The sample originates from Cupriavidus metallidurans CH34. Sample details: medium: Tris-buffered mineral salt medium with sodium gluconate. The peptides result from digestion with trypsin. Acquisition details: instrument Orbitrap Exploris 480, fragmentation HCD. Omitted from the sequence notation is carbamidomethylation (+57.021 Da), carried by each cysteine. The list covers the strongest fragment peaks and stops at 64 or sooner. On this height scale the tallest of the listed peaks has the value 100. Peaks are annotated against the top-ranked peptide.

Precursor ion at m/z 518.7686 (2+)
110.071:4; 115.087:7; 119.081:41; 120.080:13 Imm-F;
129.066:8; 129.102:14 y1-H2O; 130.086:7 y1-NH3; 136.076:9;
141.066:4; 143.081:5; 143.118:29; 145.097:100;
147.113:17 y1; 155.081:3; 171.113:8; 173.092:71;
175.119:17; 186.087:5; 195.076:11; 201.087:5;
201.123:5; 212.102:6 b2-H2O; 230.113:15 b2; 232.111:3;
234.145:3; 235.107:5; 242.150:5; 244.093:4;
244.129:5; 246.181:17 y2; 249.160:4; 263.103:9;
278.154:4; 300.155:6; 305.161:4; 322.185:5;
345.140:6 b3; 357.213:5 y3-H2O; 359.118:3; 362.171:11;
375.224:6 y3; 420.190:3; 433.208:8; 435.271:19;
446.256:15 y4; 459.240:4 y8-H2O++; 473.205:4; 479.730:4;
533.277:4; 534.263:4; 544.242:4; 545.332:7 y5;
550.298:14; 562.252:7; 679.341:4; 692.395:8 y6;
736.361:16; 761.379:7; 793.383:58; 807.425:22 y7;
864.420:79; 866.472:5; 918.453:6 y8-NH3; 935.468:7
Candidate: TQDFVAEVK
Confidence: 99%
Modifications: none
Calculated mass: 1035.5237 Da
Precursor mass error: -1.0 ppm
From protein: Zinc-binding dehydrogenase superfamily (Quinone oxidoreductase, NADPH dependent) (Rmet_0924, Q1LPW6)
Residues: 202-210
Residues the ladder does not order: T1-Q2
Probable second peptide in the scan: TAAGGEDLFR/2 at m/z 518.76, with b2 173.092, y1 175.119, b3 244.129, y2 322.185, y3 435.271, y4 550.298, y5 679.341, y6 736.361, y7 793.383, y8 864.420